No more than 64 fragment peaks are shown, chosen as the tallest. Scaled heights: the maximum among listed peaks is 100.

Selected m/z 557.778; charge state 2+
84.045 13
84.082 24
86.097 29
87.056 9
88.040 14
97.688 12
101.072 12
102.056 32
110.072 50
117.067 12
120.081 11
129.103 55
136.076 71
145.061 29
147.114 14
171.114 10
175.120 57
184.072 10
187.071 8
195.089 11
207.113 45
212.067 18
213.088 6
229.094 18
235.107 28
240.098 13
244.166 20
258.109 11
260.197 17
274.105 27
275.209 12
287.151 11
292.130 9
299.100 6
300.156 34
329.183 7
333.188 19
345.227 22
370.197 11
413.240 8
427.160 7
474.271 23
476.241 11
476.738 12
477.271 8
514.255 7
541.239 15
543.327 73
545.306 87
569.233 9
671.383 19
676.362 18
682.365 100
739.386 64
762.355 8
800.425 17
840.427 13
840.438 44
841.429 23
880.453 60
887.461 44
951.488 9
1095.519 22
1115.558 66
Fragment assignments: 147.114 = y1 +K | 275.209 = y2 +K | 477.271 = y4 +SD | 676.362 = y6 +AQ | 880.453 = y8 +GF | 951.488 = y9 +A | 476.241 = y9^2 | 235.107 = b2 +YA | 292.130 = b3 +G | 129.103 = y1-H2O | 207.113 = a2 | 84.045 = imm(Q-NH3) | 84.082 = imm(K-NH3) | 88.040 = imm(D) | 101.072 = imm(Q) | 120.081 = imm(F) | 136.076 = imm(Y) | 476.738 = y9^2 iso1
Best candidate: YAGFAQSDKK, confident
PTMs: none
Calculated mass: 1113.5455 Da
Intensity explained: 27%
Cleavages seen: 7 of 9
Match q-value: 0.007
Residues the ladder does not order: A5-Q6, S7-D8

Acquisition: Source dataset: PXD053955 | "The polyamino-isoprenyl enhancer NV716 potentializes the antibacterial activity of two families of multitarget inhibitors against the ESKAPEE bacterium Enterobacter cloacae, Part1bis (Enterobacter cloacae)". The sample derives from Enterobacter cloacae. The sample: strain: ATCC 23355; material: cell lysate; extract: streptavidin enrichment of click-labelled proteins. The digestion used trypsin. The peptides were measured on Q Exactive Plus. Note that fragments of known charge are reported as if singly charged.